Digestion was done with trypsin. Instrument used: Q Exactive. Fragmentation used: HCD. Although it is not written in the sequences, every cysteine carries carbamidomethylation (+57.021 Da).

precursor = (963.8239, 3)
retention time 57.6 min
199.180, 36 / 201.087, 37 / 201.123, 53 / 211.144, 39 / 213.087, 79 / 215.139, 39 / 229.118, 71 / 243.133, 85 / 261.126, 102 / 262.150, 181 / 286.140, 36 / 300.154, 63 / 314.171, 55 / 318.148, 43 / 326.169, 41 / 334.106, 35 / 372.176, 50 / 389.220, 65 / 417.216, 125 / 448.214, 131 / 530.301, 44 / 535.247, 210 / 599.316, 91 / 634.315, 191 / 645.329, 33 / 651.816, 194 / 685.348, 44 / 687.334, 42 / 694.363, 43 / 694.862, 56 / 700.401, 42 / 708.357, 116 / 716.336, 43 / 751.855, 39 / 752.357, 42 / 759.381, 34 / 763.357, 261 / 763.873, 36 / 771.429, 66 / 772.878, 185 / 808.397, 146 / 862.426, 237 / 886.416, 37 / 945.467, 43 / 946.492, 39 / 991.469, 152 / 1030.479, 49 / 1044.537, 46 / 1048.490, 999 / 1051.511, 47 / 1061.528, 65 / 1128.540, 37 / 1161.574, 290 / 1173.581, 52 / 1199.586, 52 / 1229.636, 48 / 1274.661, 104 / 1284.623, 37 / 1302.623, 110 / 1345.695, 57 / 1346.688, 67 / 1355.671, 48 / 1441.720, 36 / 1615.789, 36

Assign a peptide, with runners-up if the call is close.
IM(ox)GVIDKGDVEELEALLGEVEVSGESR (prob. 0.90)

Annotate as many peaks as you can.
1048.490 = y10, 1161.574 = y11, 763.357 = y7, 862.426 = y8, 535.247 = y5, 651.816 = b12(2+), 634.315 = y6, 772.878 = b14(2+), 262.150 = y2, 991.469 = y9, 808.397 = b15(2+), 448.214 = y4, 417.216 = b4, 708.357 = b13(2+), 1302.623 = b12, 1274.661 = y12, 261.126 = b2, 243.133 = internal EL, 229.118 = internal ID, 1346.688 = y13 isotope, 389.220 = a4, 300.154 = internal LGE, 1345.695 = y13, 314.171 = internal LEA, 201.123 = internal ID-CO, 1173.581 = b11, 372.176 = internal EEL, 1030.479 = y10-H2O, 1044.537 = b10, 530.301 = b5, 318.148 = b3, 945.467 = b9, 215.139 = internal EL-CO, 1284.623 = b12-H2O, 201.087 = internal EA, 286.140 = internal GEV, 763.873 = b14-H2O(2+), 1615.789 = b15, 645.329 = b6

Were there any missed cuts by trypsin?
n = 1; after K7.